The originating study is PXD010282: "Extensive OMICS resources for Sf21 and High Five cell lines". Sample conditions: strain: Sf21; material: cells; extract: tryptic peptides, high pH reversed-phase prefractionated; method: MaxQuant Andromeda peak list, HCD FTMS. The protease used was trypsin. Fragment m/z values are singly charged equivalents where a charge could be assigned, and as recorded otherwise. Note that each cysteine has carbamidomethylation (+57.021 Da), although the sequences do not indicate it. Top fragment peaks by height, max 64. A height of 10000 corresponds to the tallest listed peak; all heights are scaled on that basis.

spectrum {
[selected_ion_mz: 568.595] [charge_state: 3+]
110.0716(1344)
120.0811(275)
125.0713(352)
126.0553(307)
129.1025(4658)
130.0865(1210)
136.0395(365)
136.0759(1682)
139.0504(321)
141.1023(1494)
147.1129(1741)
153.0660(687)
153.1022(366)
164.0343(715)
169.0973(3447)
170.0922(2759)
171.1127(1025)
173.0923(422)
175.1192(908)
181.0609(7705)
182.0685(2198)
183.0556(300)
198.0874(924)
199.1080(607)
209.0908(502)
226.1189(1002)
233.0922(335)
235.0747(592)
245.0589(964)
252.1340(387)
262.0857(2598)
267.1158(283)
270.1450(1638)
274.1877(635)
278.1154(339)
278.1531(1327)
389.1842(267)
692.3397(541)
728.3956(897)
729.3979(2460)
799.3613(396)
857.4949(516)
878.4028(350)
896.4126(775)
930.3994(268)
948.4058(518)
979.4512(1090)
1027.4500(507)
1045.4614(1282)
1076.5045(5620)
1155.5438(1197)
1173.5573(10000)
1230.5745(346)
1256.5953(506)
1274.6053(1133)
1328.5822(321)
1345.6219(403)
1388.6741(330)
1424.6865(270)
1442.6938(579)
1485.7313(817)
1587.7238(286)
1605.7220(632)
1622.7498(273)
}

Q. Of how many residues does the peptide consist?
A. The peptide is 15 residues long.

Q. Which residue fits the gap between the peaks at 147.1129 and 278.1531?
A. That is a gap of 131.0402, so it matches methionine (M) (residue mass 131.0405).

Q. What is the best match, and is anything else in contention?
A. NM(ox)PATPPTADREEMK [confident, 99%]

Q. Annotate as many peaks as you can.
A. y1-H2O = 129.1025; y1-NH3 = 130.0865; y1 = 147.1129; b2-CH4SO = 198.0874; b2-NH3 = 245.0589; int(PAT-H2O) = 252.1340; b2 = 262.0857; int(PAT) = 270.1450; y2 = 278.1531; y3-H2O = 389.1842; y5 = 692.3397; y7 = 878.4028; y8 = 979.4512; y9 = 1076.5045; y10-H2O = 1155.5438; y10 = 1173.5573; y11-H2O = 1256.5953; y11 = 1274.6053; y13-H2O = 1424.6865; y13 = 1442.6938

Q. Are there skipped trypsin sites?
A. Count: 1. Location: after R11.

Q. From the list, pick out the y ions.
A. y1, y2, y5, y7, y8, y9, y10, y11 and y13.